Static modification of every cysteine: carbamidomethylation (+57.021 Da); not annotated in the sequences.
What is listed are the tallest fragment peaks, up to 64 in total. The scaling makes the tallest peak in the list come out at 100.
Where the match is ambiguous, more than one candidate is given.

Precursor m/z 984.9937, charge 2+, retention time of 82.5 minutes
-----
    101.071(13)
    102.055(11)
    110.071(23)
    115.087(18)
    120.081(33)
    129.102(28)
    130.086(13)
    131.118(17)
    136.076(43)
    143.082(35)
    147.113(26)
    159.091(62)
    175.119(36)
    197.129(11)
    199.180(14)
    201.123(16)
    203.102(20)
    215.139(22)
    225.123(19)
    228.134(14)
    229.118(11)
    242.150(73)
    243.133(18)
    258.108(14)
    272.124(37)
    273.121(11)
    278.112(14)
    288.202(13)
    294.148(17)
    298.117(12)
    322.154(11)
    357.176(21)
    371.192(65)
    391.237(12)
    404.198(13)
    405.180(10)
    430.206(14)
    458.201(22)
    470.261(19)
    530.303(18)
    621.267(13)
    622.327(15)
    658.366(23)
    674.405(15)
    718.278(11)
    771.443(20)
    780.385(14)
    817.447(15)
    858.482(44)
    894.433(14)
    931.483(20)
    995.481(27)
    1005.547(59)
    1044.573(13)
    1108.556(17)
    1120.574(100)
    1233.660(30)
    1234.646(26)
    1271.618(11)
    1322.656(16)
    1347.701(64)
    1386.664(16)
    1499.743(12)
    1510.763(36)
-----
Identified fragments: y1 +K = 147.113, y2 +M[Oxidation] = 294.148, y5 +SLQ = 622.327, y7 +SA = 780.385, y8 +N = 894.433, y9 +T = 995.481, y10 +L = 1108.556, y11 +Y = 1271.618, y12 +D = 1386.664, y13 +L = 1499.743, b2 +LQ = 242.150, b3 +E = 371.192, b4 +V = 470.261, y1-18 = 129.102, y1-17 = 130.086, y3-18 = 404.198, y3-17 = 405.180, y9-64 = 931.483, y10-64 = 1044.573, y12-64 = 1322.656, b2-17 = 225.123, internal NSA = 273.121, internal QEV = 357.176, imm. Q = 101.071, imm. E = 102.055, imm. Y = 136.076
Proposed peptide: LQEVLDYLTNSASLQM[Oxidation]K (probable)
Modifications: oxidation on M16 | Backbone bonds with an ion: 12 of 16 | Source protein: NEDD8-activating enzyme E1 catalytic subunit (UBA3, Q8TBC4) | Taxon: Homo sapiens | Precursor neutral mass: 1967.973 Da
Likely interfering peptide: AAEWYNIDFSLQNQLR, charge 2, m/z 984.48; its peaks: b2 = 143.082, y1 = 175.119, b3 = 272.124, y2 = 288.202, b4 = 458.201, y4 = 530.303, b5 = 621.267, y5 = 658.366, y6 = 771.443, y7 = 858.482, y8 = 1005.547, y9 = 1120.574, y10 = 1233.660, y11 = 1347.701, y12 = 1510.763

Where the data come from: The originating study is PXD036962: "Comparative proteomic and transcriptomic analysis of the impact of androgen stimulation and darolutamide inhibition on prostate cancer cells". Taxon: Homo sapiens. The sample: strain: VCaP; material: prostate cancer cell line. Peptides were generated by digestion with trypsin. Measured on Q Exactive Plus (HCD).